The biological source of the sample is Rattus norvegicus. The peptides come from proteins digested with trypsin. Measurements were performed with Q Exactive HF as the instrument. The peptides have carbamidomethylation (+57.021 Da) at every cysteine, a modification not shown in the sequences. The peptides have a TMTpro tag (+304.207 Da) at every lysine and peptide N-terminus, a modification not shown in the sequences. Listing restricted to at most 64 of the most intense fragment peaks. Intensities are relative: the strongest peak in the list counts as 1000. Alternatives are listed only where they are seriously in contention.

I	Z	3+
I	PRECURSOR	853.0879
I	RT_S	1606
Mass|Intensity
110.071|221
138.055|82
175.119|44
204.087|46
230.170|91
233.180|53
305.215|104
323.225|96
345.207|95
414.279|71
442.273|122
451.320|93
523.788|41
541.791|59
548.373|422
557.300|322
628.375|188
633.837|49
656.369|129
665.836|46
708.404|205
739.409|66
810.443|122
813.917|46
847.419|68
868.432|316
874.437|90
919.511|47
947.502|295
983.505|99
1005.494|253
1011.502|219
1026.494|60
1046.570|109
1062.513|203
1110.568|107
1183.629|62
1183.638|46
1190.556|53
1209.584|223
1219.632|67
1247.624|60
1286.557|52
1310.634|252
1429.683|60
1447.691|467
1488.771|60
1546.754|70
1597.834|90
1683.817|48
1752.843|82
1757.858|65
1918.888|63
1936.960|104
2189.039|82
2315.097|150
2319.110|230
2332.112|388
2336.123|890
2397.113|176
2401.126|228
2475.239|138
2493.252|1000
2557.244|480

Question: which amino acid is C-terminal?
Residue: lysine (K).

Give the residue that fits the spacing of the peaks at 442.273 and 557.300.
The step is 115.027; aspartate (D) has residue mass 115.027 and matches it.

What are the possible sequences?
HDVM[+15.9949]AHVHTFGHCCPK
Assignment confidence: 99%

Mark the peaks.
2557.24 [prec], 1447.69 [y9], 548.37 [y2], 557.30 [b2], 868.43 [y4], 947.50 [b6-CH4SO], 1005.49 [y5], 1310.63 [y8], 1209.58 [y7], 110.07 [imm(H)], 1011.50 [b6], 708.40 [y3], 1062.51 [y6], 628.38 [a3], 656.37 [b3], 810.44 [b5-CH4SO], 442.27 [b1], 1046.57 [b7-CH4SO], 1110.57 [b7], 1936.96 [y14-CH4SO], 305.22 [tag ion], 983.51 [a6], 451.32 [y1], 874.44 [b5], 414.28 [a1], 1546.75 [y10], 847.42 [prec-NH3³⁺], 1219.63 [a8], 739.41 [b4-CH4SO], 1183.63 [b8-CH4SO], 1429.68 [y9-H2O], 1247.62 [b8], 1488.77 [b11-CH4SO], 1683.82 [y11], 665.84 [b9-H2O²⁺]

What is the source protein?
Adenylosuccinate lyase (Adsl, A6HSY1), residues 86 to 101.

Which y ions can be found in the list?
y1, y2, y3, y4, y5, y6, y7, y8, y9, y10 and y11.

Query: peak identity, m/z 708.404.
The peak at m/z 708.404 is the ion y3, which here means the last 3 residues (CPK), charge 1+.

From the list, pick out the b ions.
b1, b2, b3, b5, b6, b7 and b8.